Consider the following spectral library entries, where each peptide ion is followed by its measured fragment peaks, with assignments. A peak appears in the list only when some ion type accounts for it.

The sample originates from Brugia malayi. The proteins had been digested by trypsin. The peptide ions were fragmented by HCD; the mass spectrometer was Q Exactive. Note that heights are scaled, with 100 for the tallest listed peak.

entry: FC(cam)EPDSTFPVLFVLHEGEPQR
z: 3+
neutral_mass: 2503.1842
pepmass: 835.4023
peak_mz: [101.071, 102.055, 110.071, 120.081, 133.043, 169.133, 175.118, 185.091, 185.164, 197.128, 213.086, 213.159, 226.117, 251.149, 261.158, 262.084, 280.111, 282.107, 290.079, 300.118, 308.105, 310.211, 383.202, 400.229, 437.147, 457.278, 586.294, 715.333, 760.912, 761.412, 852.392, 965.477, 1034.525, 1064.546, 1090.038, 1099.047, 1099.548, 1211.608, 1520.815]
relInt: [3.68, 8.76, 20.56, 100.00, 5.32, 14.04, 9.08, 6.79, 6.93, 16.89, 12.47, 5.54, 3.76, 3.94, 4.17, 3.81, 5.52, 4.83, 6.18, 5.65, 25.44, 8.86, 3.85, 12.90, 10.60, 3.94, 8.42, 5.10, 6.08, 9.05, 7.37, 9.67, 26.66, 4.68, 4.28, 5.65, 12.98, 3.64, 9.02]
assignment: ["imm Q", "imm E", "imm H", "imm F", "imm C(cam)", "int(PV-CO)", "y1+", "int(PD-CO)", "int(VL-CO)", "int(PV)", "int(PD)", "int(VL)", "int(PQ)", "int(LH)", "int(LF)", "int(C(cam)E-CO)", "a2+", "int(PDS-H2O)", "int(C(cam)E)", "int(PDS)", "b2+", "int(PVL)", "y3-NH3+", "y3+", "b3+", "int(FPVL)", "y5+", "y6+", "y13++", "y13++ isotope", "y7+", "y8+", "y18++", "y9+", "y19-H2O++", "y19++", "y19++ isotope", "y10+", "y13+"]
Chance of being right: 0.99

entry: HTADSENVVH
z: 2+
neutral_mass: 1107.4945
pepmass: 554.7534
peak_mz: [102.055, 110.072, 145.097, 155.081, 156.077, 173.092, 189.086, 211.119, 217.082, 237.135, 239.114, 255.145, 288.119, 425.179, 545.750, 623.241, 641.252, 737.283, 755.295, 836.350, 854.366, 870.395, 935.424, 936.413, 953.434, 971.442]
relInt: [6.03, 100.00, 2.76, 4.99, 69.53, 4.46, 2.45, 2.91, 2.45, 3.15, 13.32, 9.16, 2.66, 3.11, 19.90, 2.73, 2.61, 4.48, 7.31, 5.03, 8.07, 8.50, 7.21, 4.20, 9.89, 5.47]
assignment: ["imm E", "imm H", "int(TA-CO)", "int(TA-H2O)", "y1+", "int(TA)", "int(SE-CO)", "a2+", "int(SE)", "y2-H2O+", "b2+", "y2+", "int(TAD)", "b4+", "p-H2O++", "b6-H2O+", "b6+", "b7-H2O+", "b7+", "b8-H2O+", "b8+", "y8+", "b9-H2O+", "b9-NH3+", "b9+", "y9+"]
Chance of being right: 0.99